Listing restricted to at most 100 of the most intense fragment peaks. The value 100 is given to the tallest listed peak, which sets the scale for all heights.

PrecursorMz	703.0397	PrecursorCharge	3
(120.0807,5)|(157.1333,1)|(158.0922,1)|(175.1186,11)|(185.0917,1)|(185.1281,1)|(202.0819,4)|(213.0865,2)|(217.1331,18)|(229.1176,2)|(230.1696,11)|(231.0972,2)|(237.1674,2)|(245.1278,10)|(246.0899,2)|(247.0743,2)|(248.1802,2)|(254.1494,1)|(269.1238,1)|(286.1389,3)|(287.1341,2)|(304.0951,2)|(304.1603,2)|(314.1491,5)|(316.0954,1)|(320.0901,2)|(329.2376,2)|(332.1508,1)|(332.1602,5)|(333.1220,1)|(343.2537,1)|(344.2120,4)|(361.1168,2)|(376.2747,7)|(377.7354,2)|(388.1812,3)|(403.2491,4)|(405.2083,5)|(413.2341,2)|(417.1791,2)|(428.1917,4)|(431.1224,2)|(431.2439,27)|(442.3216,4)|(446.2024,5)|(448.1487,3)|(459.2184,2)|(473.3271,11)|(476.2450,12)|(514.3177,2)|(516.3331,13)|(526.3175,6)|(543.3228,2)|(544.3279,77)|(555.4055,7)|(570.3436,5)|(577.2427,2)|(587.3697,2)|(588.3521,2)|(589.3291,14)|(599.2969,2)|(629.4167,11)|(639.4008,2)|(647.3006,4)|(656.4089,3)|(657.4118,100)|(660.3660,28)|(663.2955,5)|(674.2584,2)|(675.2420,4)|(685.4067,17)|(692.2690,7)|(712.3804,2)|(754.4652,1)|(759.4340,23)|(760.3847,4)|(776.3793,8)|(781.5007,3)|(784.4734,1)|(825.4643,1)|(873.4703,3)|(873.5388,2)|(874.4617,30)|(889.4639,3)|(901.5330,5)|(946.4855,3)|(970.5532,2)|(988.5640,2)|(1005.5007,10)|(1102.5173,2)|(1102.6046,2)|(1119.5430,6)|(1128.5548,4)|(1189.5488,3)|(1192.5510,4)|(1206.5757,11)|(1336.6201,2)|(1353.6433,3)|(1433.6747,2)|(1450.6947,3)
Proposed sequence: (tmt)-NSLIPFSNMDVALATER, near certain, 99%
Theoretical neutral mass: 2106.0982 Da
Precursor error: -0.5 ppm
Backbone bonds with an ion: 16 of 16
From protein: O-acyltransferase (mdy, Q8ST50)
Protein positions: 376-392
Organism: Drosophila melanogaster
Assigned peaks:
| m/z | ion |
|---|---|
| 120.0807 | immonium F |
| 157.1333 | AL-CO internal |
| 158.0922 | y1-NH3 |
| 175.1186 | y1 |
| 185.1281 | AL internal |
| 202.0819 | SN internal |
| 213.0865 | TE-H2O internal |
| 217.1331 | PF-CO internal |
| 230.1696 | cleaved tag |
| 231.0972 | TE internal |
| 245.1278 | PF internal |
| 246.0899 | NM internal |
| 247.0743 | MD internal |
| 286.1389 | DVA internal |
| 287.1341 | y2-NH3 |
| 304.1603 | y2 |
| 314.1491 | PFS-H2O internal |
| 332.1602 | PFS internal |
| 333.1220 | SNM internal |
| 344.2120 | b1 |
| 361.1168 | NMD internal |
| 388.1812 | y3-NH3 |
| 403.2491 | a2 |
| 405.2083 | y3 |
| 413.2341 | b2-H2O |
| 417.1791 | MDVA internal |
| 431.2439 | b2 |
| 446.2024 | PFSN internal |
| 448.1487 | SNMD internal |
| 459.2184 | y4-NH3 |
| 476.2450 | y4 |
| 516.3331 | a3 |
| 526.3175 | b3-H2O |
| 544.3279 | b3 |
| 577.2427 | PFSNM internal |
| 589.3291 | y5 |
| 629.4167 | a4 |
| 639.4008 | b4-H2O |
| 657.4118 | b4 |
| 660.3660 | y6 |
| 692.2690 | PFSNMD internal |
| 754.4652 | b5 |
| 759.4340 | y7 |
| 873.5388 | a6 |
| 874.4617 | y8 |
| 901.5330 | b6 |
| 970.5532 | b7-H2O |
| 988.5640 | b7 |
| 1005.5007 | y9 |
| 1102.5173 | y10-NH3 |
| 1102.6046 | b8 |
| 1119.5430 | y10 |
| 1189.5488 | y11-NH3 |
| 1206.5757 | y11 |
| 1336.6201 | y12-NH3 |
| 1353.6433 | y12 |
| 1433.6747 | y13-NH3 |
| 1450.6947 | y13 |

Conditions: The sample was prepared from Drosophila melanogaster. Conditions of this sample: run type: fraction series; strain: w1118; material: thorax (skeletal muscle), male; mixed conditions: age 1 week and 8 weeks; fraction: 1. The enzyme used for digestion was trypsin. MS/MS on Orbitrap Fusion, fragmentation by HCD.